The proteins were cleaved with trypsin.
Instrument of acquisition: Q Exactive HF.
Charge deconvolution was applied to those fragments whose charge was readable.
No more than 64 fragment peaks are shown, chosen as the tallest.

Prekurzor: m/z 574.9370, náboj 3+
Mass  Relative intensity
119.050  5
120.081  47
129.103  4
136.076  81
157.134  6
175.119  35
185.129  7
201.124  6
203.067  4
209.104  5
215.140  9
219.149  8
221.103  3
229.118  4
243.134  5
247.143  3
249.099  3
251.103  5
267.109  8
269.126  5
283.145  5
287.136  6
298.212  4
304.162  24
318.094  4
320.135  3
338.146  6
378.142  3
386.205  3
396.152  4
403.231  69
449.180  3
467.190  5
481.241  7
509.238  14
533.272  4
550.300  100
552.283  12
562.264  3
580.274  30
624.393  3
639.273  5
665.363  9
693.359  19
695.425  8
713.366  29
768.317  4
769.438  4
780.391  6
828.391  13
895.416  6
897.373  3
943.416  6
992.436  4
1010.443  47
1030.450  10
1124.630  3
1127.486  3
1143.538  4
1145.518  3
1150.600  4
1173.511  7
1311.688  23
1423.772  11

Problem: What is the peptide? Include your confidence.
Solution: LEEHALSDDYFVER 99%

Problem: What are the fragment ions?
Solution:
120.08,F immonium
136.08,Y immonium
157.13,AL-CO internal
175.12,y1
185.13,AL internal
201.12,LS internal
203.07,SD internal
209.10,HA internal
215.14,a2
219.15,FV-CO internal
229.12,VE internal
243.13,b2
247.14,FV internal
249.10,EH-H2O internal
267.11,EH internal
287.14,y2-NH3
304.16,y2
318.09,SDD internal
320.14,EHA-H2O internal
338.15,EHA internal
378.14,EEH-H2O internal
386.21,y3-NH3
396.15,EEH internal
403.23,y3
467.19,EEHA internal
481.24,a4
509.24,b4
533.27,y4-NH3
550.30,y4
552.28,a5
562.26,b5-H2O
580.27,b5
665.36,a6
693.36,b6
713.37,y5
780.39,b7
828.39,y6
895.42,b8
943.42,y7
992.44,b9-H2O
1010.44,b9
1030.45,y8
1143.54,y9
1145.52,a10
1173.51,b10

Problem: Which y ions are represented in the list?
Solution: y1, y2, y3, y4, y5, y6, y7, y8 and y9.

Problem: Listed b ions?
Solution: b2, b4, b5, b6, b7, b8, b9 and b10.

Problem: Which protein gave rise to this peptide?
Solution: Citrate synthase (gltA2, A0ABY3Z882), residues 348 to 361.